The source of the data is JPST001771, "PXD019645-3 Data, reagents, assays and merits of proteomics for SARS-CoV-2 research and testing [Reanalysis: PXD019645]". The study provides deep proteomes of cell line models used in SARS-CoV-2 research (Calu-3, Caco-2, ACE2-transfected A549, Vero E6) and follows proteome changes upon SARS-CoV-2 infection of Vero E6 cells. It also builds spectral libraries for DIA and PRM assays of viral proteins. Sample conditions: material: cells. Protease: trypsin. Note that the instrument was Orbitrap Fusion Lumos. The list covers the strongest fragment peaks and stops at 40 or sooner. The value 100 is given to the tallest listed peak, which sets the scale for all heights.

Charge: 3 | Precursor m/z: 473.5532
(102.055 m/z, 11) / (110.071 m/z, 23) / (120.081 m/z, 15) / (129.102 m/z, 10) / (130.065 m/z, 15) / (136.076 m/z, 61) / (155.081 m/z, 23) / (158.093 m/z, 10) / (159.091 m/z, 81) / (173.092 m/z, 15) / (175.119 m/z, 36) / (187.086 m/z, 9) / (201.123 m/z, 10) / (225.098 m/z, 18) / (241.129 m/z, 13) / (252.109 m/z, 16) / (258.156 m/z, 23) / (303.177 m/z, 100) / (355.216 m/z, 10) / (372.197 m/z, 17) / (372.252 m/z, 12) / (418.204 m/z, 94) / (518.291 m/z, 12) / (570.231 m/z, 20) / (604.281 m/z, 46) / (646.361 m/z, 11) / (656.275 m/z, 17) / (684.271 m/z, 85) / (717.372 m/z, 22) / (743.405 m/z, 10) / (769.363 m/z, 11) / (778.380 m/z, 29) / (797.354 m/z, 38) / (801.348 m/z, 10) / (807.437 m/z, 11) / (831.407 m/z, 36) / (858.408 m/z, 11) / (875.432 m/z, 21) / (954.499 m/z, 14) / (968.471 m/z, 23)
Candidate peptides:
1. EAYSHNLWDGAR, 0.99
Modifications: none; Molecular formula: C62H87N19O20; Calculated monoisotopic mass: 1417.6375 Da; Backbone bonds with an ion: 7 of 11
Fragment annotation: 102.055 -> a1+; 110.071 -> imm. H; 136.076 -> imm. Y; 158.093 -> y1-NH3+; 159.091 -> imm. W; 173.092 -> a2+; 175.119 -> y1+; 225.098 -> int. SH; 252.109 -> int. HN; 303.177 -> y3+; 418.204 -> y4+; 570.231 -> b5-H2O+; 604.281 -> y5+; 684.271 -> b6-H2O+; 717.372 -> y6+; 797.354 -> b7-H2O+; 831.407 -> y7+; 968.471 -> y8+